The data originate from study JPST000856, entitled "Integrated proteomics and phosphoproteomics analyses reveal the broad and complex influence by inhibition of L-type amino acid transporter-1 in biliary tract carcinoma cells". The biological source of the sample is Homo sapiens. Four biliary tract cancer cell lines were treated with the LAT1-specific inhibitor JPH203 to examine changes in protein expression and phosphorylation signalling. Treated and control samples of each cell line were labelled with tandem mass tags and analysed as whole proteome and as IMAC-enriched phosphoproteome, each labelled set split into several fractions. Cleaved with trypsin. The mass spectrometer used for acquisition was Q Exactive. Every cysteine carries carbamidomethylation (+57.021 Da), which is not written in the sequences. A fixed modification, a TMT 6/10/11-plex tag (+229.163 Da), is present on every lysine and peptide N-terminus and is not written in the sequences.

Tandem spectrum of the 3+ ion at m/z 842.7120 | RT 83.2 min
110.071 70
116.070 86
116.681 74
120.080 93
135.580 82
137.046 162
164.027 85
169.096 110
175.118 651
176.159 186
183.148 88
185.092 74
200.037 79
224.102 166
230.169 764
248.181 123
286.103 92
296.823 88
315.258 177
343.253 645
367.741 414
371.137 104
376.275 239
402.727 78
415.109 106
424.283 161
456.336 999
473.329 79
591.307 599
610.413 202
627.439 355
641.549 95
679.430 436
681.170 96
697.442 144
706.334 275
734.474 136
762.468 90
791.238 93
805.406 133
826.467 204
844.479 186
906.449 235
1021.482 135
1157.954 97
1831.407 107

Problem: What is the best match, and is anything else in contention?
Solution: ILPGSM[Oxidation]IVS[Phospho]S[Phospho]DDTVDSTIDR
How sure: 0.99
Also possible: none

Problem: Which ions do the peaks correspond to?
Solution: 456.336 b2; 230.169 cleaved tag; 175.118 y1; 343.253 b1; 591.307 y5; 679.430 b5-H2O; 706.334 y6; 906.449 y8; 826.467 b6-H2O; 610.413 b4; 844.479 b6; 315.258 a1; 697.442 b5; 1021.482 y9; 805.406 y7

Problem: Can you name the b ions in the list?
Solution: b1, b2, b4, b5 and b6.

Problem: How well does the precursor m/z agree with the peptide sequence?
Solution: The error is -2.8 ppm relative to the theoretical m/z of 842.7144.

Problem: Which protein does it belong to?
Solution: Lariat debranching enzyme (DBR1, Q9UK59), residues 470 to 489.